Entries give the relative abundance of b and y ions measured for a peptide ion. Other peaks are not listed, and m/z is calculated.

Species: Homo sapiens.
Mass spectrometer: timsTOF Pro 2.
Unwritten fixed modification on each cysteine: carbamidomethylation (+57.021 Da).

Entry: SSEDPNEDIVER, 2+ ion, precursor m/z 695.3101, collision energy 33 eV
<peaks>
1215.501:30 [b11]
1086.506:32 [y9]
987.390:19 [b9]
971.479:100 [y8]
874.427:46 [y7]
874.306:9 [b8]
760.384:40 [y6]
759.279:44 [b7]
631.341:33 [y5]
516.314:48 [y4]
419.141:42 [b4]
403.230:31 [y3]
</peaks>

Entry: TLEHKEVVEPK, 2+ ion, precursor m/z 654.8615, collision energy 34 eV
<peaks>
1065.557:43 [b9]
965.541:47 [y8]
936.515:34 [b8]
837.446:80 [b7]
828.483:45 [y7]
738.378:77 [b6]
700.388:10 [y6]
609.336:82 [b5]
481.241:46 [b4]
472.277:78 [y4]
373.208:61 [y3]
244.166:100 [y2]
</peaks>

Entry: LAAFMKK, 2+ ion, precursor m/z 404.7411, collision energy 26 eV
<peaks>
695.391:84 [y6]
624.354:100 [y5]
553.317:51 [y4]
406.248:29 [y3]
403.234:7 [b4]
275.208:26 [y2]
256.166:7 [b3]
</peaks>

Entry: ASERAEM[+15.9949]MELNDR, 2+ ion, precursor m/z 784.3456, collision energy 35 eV
<peaks>
1053.434:12 [y8]
922.376:28 [b8]
791.335:62 [b7]
777.356:59 [y6]
646.315:70 [y5]
644.300:33 [b6]
517.273:100 [y4]
444.220:68 [b4]
</peaks>

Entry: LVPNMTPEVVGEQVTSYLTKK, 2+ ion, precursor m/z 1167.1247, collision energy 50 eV
<peaks>
1677.906:59 [y15]
1394.698:39 [b13]
1253.674:85 [y11]
1196.652:44 [y10]
1080.576:34 [b10]
1067.609:52 [y9]
981.507:85 [b9]
939.551:36 [y8]
840.483:61 [y7]
739.435:39 [y6]
656.344:38 [b6]
652.403:72 [y5]
555.296:93 [b5]
489.340:100 [y4]
</peaks>

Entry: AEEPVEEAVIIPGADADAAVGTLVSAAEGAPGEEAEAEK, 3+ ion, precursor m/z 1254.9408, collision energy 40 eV
<peaks>
1445.639:11 [y15]
1405.721:24 [b14]
1358.607:100 [y14]
1348.649:81 [y29++]
1292.106:11 [y28++]
1287.570:12 [y13]
1216.533:69 [y12]
1180.610:94 [b11]
1087.490:65 [y11]
1067.526:61 [b10]
1030.469:58 [y10]
959.432:74 [y9]
954.441:29 [b9]
855.373:11 [b8]
784.336:47 [b7]
676.315:44 [y6]
547.272:48 [y5]
526.251:56 [b5]
476.235:71 [y4]
</peaks>

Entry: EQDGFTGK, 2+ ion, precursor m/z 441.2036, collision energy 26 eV
<peaks>
752.357:23 [y7]
624.299:100 [y6]
577.225:15 [b5]
509.272:56 [y5]
452.250:59 [y4]
373.135:25 [b3]
305.182:54 [y3]
258.108:21 [b2]
204.134:29 [y2]
</peaks>

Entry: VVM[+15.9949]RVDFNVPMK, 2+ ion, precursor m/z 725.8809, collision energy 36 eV
<peaks>
1105.582:20 [y9]
1076.556:66 [b9]
977.487:37 [b8]
949.481:9 [y8]
863.444:10 [b7]
850.413:61 [y7]
735.386:52 [y6]
716.376:52 [b6]
601.349:36 [b5]
474.274:49 [y4]
375.206:100 [y3]
278.153:83 [y2]
</peaks>

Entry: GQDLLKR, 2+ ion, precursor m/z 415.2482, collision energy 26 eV
<peaks>
772.468:13 [y6]
644.409:100 [y5]
529.382:61 [y4]
527.282:7 [b5]
416.298:37 [y3]
414.198:17 [b4]
303.214:22 [y2]
301.114:20 [b3]
</peaks>

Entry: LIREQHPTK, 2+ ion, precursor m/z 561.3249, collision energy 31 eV
<peaks>
975.537:23 [b8]
777.437:100 [b6]
739.373:19 [y6]
640.378:24 [b5]
610.331:7 [y5]
512.319:19 [b4]
482.272:16 [y4]
345.213:78 [y3]
248.160:17 [y2]
</peaks>